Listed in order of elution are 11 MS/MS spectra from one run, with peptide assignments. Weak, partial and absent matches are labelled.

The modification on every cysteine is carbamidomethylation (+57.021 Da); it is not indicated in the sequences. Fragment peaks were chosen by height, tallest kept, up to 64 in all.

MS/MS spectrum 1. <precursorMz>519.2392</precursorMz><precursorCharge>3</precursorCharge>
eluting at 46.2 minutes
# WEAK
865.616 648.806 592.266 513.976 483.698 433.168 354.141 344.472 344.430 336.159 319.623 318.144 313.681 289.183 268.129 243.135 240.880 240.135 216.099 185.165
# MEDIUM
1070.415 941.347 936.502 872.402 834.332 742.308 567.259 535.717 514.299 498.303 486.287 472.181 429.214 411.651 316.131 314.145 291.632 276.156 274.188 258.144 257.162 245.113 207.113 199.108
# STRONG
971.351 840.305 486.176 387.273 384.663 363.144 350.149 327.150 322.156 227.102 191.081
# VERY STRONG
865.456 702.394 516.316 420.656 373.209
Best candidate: SGASVGIDDMVIPEK + a calcium ion in place of two protons (+37.947 Da) (site open), probability 0.40; else anything else, probability 0.60
Explained peaks:
276.156	y2
373.209	y3
486.287	y4
216.099	b3
840.305	b9
971.351	b10
1070.415	b11
258.144	y2-H2O
483.698	y8-H2O(2+)

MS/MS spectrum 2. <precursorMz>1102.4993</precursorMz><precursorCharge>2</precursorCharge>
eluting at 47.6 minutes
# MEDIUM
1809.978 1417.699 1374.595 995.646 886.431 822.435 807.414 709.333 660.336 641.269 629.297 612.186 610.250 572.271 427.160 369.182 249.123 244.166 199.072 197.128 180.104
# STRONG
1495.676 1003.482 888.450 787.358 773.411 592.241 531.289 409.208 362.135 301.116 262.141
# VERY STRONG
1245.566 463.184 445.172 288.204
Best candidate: (+26)-DGYTFVSHQQEVGTGYFDK, probability 0.90
Explained peaks:
262.141	y2
409.208	y3
572.271	y4
629.297	y5
787.358	y7
886.431	y8
1495.676	y13
1003.482	y17(2+)
199.072	b2
362.135	b3
463.184	b4
610.250	b5
445.172	b4-H2O
592.241	b5-H2O
249.123	internal TF

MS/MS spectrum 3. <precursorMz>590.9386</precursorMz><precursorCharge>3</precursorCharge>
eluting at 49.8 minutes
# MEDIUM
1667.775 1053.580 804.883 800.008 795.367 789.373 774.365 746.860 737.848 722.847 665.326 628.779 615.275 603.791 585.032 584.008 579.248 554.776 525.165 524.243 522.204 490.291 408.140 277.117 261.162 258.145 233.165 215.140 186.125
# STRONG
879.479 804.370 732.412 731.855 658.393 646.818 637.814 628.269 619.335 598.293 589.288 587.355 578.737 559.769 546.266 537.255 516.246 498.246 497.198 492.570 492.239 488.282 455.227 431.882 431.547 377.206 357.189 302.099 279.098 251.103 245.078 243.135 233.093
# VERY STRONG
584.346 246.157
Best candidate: no reliable match

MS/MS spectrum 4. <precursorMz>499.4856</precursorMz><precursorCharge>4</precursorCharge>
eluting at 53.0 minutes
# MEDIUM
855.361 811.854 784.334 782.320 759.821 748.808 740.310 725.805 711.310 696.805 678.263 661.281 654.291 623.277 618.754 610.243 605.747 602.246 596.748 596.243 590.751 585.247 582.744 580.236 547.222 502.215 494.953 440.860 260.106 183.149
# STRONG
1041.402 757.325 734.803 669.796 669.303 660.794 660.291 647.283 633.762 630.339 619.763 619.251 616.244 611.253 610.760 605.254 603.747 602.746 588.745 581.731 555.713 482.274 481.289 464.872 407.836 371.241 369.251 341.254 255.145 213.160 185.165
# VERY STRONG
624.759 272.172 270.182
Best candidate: not identified

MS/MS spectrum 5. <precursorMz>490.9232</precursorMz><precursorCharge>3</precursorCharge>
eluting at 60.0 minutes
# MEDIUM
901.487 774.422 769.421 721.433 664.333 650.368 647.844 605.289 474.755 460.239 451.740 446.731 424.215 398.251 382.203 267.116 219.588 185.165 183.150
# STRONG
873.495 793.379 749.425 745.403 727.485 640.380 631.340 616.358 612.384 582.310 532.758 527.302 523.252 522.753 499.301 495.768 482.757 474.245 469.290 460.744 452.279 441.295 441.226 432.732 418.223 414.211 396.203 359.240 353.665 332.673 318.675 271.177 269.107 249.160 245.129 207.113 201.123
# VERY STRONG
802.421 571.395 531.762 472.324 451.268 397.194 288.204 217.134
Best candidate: REQLLEVGDFLK + an aluminium ion in place of three protons (+23.958 Da) (site open), probability 0.35; else anything else, probability 0.65
Explained peaks:
414.211	b3
527.302	b4
640.380	b5
793.379	b6
397.194	b6(2+)
446.731	b7(2+)
532.758	b9(2+)
396.203	b3-H2O
499.301	a4
612.384	a5

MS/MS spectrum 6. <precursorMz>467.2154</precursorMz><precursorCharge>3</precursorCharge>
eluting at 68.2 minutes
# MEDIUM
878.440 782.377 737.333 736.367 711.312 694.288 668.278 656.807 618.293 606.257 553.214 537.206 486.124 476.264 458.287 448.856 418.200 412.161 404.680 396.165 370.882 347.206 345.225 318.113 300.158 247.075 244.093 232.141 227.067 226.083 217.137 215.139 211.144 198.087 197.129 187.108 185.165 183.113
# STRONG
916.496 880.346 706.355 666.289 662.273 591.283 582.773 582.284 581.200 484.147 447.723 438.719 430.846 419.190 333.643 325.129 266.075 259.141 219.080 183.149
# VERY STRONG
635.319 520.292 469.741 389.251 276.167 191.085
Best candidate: SMQDPIADMLTR plus a sodium ion in place of a proton (+21.982 Da), site not determined, probability 0.90
Explained peaks:
276.167	y2
389.251	y3
520.292	y4
635.319	y5
706.355	y6
916.496	y8
591.283	y10(2+)
656.807	y11(2+)
219.080	b2
484.147	b4
581.200	b5
694.288	b6
880.346	b8
259.141	y2-NH3
618.293	y5-NH3
582.284	y10-H2O(2+)
582.773	y10-NH3(2+)
191.085	a2
666.289	a6
183.149	internal PI-CO
197.129	internal LT-H2O
211.144	internal PI
215.139	internal LT
247.075	internal DM
266.075	internal QD(na)
300.158	internal IAD
318.113	internal ADM
419.190	internal D(na)PIA

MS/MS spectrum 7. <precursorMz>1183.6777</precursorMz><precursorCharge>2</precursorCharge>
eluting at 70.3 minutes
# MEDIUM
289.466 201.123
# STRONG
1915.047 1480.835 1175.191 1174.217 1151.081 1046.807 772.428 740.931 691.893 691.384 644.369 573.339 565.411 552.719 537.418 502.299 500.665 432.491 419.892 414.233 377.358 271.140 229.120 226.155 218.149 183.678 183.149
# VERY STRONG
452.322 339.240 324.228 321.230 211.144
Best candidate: KPLIISGTNAGSIEVIQAAANVAK at M+1, probability 0.45; else KPLIISGTNAGSLEVIQAAANVAK at M+1, probability 0.45
Mass alone cannot separate the I and L versions.
Explained peaks (best match):
218.149	y2
502.299	y5
573.339	y6
644.369	y7
772.428	y8
226.155	b2
339.240	b3
452.322	b4
565.411	b5
691.384	b14(2+)
1480.835	b15
740.931	b15(2+)
201.123	y2-NH3
414.233	y4-NH3
321.230	b3-H2O
183.149	internal PL-CO
211.144	internal PL
229.120	internal EV
271.140	internal QAA
324.228	internal PLI

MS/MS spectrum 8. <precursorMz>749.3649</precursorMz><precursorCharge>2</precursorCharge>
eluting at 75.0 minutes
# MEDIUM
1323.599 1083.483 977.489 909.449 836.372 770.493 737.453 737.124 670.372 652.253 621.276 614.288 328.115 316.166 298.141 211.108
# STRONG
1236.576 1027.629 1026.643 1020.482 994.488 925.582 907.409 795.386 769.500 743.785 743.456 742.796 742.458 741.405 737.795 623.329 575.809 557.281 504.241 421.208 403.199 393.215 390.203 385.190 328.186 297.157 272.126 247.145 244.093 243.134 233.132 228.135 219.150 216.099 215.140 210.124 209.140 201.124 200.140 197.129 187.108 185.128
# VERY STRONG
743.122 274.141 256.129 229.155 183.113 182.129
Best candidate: none found

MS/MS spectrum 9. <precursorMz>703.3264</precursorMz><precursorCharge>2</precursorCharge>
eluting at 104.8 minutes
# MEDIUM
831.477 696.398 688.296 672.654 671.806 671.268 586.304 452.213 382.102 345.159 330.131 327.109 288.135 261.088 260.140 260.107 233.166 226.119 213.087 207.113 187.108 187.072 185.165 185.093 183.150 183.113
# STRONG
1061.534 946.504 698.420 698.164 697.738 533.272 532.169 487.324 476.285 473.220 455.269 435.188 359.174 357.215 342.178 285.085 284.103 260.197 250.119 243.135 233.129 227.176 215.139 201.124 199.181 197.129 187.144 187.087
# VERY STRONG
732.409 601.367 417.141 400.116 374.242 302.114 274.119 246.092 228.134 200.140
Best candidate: (carb)-DWDDVMNLNIK, probability 0.70; else anything else, probability 0.30
Explained peaks:
260.197	y2
374.242	y3
487.324	y4
601.367	y5
732.409	y6
831.477	y7
946.504	y8
1061.534	y9
357.215	y3-NH3
327.109	b2-H2O
330.131	internal DDV
342.178	internal NLN
345.159	internal VMN
359.174	internal MNL
417.141	internal WDD
473.220	internal MNLN

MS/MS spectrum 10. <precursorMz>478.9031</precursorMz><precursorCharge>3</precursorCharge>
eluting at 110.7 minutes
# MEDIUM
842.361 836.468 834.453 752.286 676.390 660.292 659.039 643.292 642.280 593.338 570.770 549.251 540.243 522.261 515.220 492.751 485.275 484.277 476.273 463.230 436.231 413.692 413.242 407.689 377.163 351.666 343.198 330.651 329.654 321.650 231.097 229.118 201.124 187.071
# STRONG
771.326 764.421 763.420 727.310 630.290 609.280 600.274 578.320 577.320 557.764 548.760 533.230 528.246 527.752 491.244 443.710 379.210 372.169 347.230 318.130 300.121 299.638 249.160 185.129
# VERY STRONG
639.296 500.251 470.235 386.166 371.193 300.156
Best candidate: IYDLVEAITGFR with a calcium ion in place of two protons (+37.947 Da) (unlocalised), probability 0.25; else anything else, probability 0.75
Explained peaks:
379.210	y3
593.338	y5
642.280	b5
771.326	b6
842.361	b7
463.230	y4-NH3
570.770	y10-H2O(2+)
249.160	a2

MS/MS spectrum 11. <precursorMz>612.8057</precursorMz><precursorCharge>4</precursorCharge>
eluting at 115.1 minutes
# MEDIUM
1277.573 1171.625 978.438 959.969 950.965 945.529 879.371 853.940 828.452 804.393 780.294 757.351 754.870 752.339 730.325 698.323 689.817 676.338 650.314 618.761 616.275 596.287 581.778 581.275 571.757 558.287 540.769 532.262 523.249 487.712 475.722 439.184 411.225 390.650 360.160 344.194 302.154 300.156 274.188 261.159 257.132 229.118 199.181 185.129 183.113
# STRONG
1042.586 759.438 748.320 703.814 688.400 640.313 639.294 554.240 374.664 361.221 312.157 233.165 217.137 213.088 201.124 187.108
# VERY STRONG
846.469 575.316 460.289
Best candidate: GLMLDPDVVIADEPVSALDVSVR plus a calcium ion in place of two protons (+37.947 Da), site not determined, probability 0.90
Explained peaks:
274.188	y2
361.221	y3
460.289	y4
575.316	y5
688.400	y6
759.438	y7
846.469	y8
945.529	y9
1042.586	y10
1171.625	y11
698.323	y13(2+)
754.870	y14(2+)
804.393	y15(2+)
853.940	y16(2+)
959.969	y18(2+)
302.154	b3
1277.573	b12
344.194	y3-NH3
558.287	y5-NH3
828.452	y8-H2O
689.817	y13-NH3(2+)
950.965	y18-H2O(2+)
185.129	internal IA
187.108	internal VS
201.124	internal LD-CO
213.088	internal DP
229.118	internal LD
300.156	internal ALD
312.157	internal PDV
360.160	internal MLD
411.225	internal PDVV

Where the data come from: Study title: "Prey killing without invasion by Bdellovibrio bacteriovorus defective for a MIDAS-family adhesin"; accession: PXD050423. Proteomics of empty E. coli prey bdelloplasts left after predation by a Bdellovibrio bacteriovorus mutant lacking the MIDAS adhesin gene bd0875. The aim was to show that predator proteins secreted during failed invasion remain in the dead prey. A single enriched sample was analysed. The sample: organism: Escherichia coli prey with Bdellovibrio bacteriovorus predator; strain: B. bacteriovorus HD100 Δbd0875 on E. coli S17-1; material: empty bdelloplasts enriched by Percoll gradient; genotype: predator deletion of bd0875 (MIDAS adhesin). Protease for the digest: trypsin. Measured on Q Exactive (HCD).